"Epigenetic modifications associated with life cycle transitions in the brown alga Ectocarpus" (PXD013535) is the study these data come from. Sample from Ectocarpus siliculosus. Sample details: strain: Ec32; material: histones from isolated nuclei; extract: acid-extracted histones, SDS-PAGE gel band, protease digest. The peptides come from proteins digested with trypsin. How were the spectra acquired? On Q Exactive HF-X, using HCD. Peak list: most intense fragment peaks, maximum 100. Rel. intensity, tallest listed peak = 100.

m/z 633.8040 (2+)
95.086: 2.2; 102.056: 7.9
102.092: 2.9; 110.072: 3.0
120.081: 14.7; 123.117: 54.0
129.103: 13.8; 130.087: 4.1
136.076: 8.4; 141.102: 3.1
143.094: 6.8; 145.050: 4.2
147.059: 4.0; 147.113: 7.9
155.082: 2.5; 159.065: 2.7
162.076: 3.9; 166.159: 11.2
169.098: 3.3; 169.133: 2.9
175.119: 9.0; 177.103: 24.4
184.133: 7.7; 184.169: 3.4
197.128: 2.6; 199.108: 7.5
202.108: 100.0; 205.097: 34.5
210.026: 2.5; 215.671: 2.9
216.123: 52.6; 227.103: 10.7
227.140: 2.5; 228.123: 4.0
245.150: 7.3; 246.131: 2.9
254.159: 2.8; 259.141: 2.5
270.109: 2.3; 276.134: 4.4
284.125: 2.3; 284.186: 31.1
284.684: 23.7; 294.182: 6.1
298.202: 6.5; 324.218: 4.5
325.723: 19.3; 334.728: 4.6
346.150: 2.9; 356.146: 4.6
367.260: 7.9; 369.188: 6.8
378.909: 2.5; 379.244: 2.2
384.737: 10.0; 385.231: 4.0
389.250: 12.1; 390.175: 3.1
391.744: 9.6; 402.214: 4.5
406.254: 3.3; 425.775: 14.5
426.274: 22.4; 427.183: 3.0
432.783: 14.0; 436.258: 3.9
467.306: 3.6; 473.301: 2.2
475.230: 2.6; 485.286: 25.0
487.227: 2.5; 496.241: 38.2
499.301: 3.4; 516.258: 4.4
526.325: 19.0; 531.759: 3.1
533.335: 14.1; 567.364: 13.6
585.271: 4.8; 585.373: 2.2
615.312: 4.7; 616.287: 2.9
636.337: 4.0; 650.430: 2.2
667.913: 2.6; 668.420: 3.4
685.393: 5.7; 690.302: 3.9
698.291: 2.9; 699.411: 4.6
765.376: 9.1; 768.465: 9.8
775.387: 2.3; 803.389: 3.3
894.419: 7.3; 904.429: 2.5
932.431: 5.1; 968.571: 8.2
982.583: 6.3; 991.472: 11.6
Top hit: GFAPEEAEAAFK
Match probability: 0.99
Explained intensity: 21%
Backbone bonds with an ion: 8 of 11
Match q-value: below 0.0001
Observed mass: 1265.593 Da
Residues whose order the peaks leave open: G1-F2, A7-E8
Assignments: imm(E) (102.056); imm(F) (120.081); y1-H2O (129.103); y1-NH3 (130.087); y1 (147.113); a2 (177.103); b2 (205.097); b3 (276.134); y2 (294.182); y4 (436.258); y9²⁺ (496.241); y10²⁺ (531.759); y6 (636.337); y7 (765.376); y8 (894.419); y9 (991.472)